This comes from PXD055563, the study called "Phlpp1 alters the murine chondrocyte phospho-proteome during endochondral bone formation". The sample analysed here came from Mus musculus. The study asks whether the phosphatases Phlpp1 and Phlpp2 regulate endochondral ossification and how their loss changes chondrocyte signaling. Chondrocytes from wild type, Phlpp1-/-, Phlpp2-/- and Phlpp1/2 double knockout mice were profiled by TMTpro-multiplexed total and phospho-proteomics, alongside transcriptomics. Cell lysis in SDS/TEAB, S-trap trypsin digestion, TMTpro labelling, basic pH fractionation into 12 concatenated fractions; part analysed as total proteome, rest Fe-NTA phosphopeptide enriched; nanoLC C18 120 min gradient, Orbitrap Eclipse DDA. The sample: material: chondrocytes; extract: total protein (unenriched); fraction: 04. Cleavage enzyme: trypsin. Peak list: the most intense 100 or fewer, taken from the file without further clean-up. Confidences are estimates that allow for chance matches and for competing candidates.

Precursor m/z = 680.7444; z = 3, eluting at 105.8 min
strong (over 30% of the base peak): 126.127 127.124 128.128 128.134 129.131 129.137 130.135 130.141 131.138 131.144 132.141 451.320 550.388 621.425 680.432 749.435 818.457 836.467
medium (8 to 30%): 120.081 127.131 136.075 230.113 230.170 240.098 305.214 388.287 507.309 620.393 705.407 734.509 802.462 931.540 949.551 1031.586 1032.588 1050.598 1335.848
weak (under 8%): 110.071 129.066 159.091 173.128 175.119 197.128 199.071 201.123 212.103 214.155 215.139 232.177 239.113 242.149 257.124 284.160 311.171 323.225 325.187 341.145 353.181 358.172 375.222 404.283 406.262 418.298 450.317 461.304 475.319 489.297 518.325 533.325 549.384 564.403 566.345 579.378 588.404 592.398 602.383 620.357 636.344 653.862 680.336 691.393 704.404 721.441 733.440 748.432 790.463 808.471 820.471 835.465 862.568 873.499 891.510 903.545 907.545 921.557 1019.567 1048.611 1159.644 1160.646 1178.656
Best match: [TMTpro]-TTLESLTQQLAVK[TMTpro]
Estimated confidence: confident, 99%
Close rivals: -
Modifications: a TMTpro tag on the N-terminus and a TMTpro tag on K13
Calculated monoisotopic mass: 2039.2124 Da
Precursor error: -0.5 ppm
Matched intensity: 74%
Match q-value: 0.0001
Protein: Transcription factor SOX-5 (Sox5, P35710)
Residues: 499-511
Peaks accounted for: 451.320 = y1 | 550.388 = y2 | 621.425 = y3 | 734.509 = y4 | 862.568 = y5 | 406.262 = b1 | 507.309 = b2 | 620.393 = b3 | 749.435 = b4 | 836.467 = b5 | 949.551 = b6 | 1050.598 = b7 | 1178.656 = b8 | 489.297 = b2-H2O | 602.383 = b3-H2O | 818.457 = b5-H2O | 931.540 = b6-H2O | 1032.588 = b7-H2O | 592.398 = a3 | 721.441 = a4 | 808.471 = a5 | 921.557 = a6 | 173.128 = int(SL-CO) | 197.128 = int(TL-H2O) | 201.123 = int(SL) | 212.103 = int(TQ-H2O) | 214.155 = int(QL-CO) | 215.139 = int(TL) | 230.113 = int(TQ) | 242.149 = int(QL) | 257.124 = int(QQ) | 358.172 = int(TQQ) | 305.214 = cleaved tag | 126.127 = reporter ion | 127.124 = reporter ion | 127.131 = reporter ion | 128.128 = reporter ion | 128.134 = reporter ion | 129.131 = reporter ion | 129.137 = reporter ion | 130.135 = reporter ion | 130.141 = reporter ion | 131.138 = reporter ion | 131.144 = reporter ion | 132.141 = reporter ion